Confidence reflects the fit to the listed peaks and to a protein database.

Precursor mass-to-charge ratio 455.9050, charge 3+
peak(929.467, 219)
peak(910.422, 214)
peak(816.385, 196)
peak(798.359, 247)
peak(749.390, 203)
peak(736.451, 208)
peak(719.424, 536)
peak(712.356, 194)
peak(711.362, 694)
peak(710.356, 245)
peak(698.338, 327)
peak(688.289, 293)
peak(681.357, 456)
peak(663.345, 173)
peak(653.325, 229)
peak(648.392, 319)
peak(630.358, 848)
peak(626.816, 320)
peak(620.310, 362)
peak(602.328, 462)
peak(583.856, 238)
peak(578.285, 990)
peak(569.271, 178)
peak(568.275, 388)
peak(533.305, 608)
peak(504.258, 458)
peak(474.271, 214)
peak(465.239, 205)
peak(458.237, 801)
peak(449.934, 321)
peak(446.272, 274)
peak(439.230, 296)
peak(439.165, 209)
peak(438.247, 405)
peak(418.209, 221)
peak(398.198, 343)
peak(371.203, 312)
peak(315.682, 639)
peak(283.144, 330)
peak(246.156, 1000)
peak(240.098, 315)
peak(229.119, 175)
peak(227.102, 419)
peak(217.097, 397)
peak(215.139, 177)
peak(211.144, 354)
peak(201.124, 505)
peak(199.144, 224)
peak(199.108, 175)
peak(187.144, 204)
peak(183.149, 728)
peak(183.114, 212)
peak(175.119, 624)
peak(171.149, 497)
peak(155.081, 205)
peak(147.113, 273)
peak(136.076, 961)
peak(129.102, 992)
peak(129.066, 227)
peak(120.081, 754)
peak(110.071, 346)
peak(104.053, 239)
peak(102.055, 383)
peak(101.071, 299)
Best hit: LPPELKDDPDAR
Posterior probability: 0.99
PTMs: none | Calculated mass: 1364.6936 Da | Precursor mass error: -0.3 ppm | Measured neutral mass: 1364.693 Da | Order taken from the database: P3-E4, P9-D10
Assigned peaks: 246.156 = y2, 578.285 = y10++, 458.237 = y4, 183.149 = a2, 175.119 = y1, 102.055 = imm. E, 211.144 = b2, 698.338 = internal-PELKDD, 626.816 = y11++, 688.289 = y6, 418.209 = y11+++, 929.467 = y8, 465.239 = y8++, 816.385 = y7

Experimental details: Protein digestion was performed with trypsin. Precursors were fragmented using HCD; instrument: Orbitrap Exploris 480.